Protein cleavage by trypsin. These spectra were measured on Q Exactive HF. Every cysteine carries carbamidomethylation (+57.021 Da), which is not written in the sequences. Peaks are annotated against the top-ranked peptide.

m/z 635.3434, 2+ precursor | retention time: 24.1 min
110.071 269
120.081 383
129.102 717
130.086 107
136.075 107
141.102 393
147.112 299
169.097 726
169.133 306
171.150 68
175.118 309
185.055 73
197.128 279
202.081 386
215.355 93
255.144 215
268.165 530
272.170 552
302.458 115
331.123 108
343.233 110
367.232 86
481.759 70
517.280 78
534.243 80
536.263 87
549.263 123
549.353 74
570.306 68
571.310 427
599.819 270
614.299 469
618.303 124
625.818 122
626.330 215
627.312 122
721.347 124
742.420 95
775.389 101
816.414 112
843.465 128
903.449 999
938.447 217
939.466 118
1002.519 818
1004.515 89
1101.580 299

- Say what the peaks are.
  147.11 [y1]; 343.23 [y3]; 816.41 [y8]; 903.45 [y9]; 1002.52 [y10]; 1101.58 [y11]; 599.82 [y12(2+)]; 169.10 [b2]; 268.17 [b3]; 367.23 [b4]; 129.10 [y1-H2O]; 130.09 [y1-NH3]; 571.31 [y6-NH3]; 141.10 [a2]; 626.33 [precursor-H2O(2+)]; 169.13 [internal PV-CO]; 197.13 [internal PV]; 202.08 [internal SN]

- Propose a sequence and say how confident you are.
  APVVSNNTGSPVK
Estimated probability: 0.99
Alternatives: none

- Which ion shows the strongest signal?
  m/z 903.449 is assigned as y9, that is, the last 9 residues (SNNTGSPVK), charge 1+.